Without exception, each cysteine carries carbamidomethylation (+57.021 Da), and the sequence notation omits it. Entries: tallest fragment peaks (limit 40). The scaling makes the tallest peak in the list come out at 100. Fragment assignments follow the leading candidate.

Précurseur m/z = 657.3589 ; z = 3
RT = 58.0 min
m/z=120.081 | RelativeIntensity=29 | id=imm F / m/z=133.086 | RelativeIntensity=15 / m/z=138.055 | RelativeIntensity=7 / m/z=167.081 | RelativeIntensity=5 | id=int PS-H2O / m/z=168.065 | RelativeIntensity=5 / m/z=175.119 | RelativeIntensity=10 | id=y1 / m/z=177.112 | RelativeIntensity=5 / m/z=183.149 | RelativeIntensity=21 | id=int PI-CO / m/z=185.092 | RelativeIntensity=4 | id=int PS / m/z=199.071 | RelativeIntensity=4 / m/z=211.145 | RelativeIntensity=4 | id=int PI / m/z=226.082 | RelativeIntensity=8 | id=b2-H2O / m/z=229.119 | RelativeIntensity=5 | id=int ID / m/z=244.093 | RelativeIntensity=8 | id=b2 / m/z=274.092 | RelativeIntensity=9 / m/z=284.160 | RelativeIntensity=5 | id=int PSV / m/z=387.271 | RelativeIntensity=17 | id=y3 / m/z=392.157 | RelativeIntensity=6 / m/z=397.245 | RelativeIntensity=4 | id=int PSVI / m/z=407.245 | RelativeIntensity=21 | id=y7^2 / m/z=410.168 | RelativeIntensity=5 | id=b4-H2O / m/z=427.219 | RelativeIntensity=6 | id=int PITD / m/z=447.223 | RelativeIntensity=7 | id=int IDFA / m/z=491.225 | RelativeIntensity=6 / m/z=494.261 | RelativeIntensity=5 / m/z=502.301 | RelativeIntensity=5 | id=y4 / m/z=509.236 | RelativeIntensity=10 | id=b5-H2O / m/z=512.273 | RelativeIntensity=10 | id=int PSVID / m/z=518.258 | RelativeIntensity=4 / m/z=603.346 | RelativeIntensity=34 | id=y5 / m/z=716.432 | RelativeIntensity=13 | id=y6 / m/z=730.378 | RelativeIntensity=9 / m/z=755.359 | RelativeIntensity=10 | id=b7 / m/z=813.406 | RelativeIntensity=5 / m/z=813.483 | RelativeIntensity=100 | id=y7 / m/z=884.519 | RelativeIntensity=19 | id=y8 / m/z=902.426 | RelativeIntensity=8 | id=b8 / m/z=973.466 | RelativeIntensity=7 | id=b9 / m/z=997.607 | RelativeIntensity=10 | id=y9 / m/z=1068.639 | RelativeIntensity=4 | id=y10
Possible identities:
1) ENPSVIDFALAPITDLVR 0.99
Modifications: none
Chemical formula: C89H144N22O28
Monoisotopic mass: 1969.0520 Da
Backbone bonds with an ion: 11 of 17
Observed mass: 1969.055 Da

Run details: Enzyme: trypsin. Measured on Q Exactive.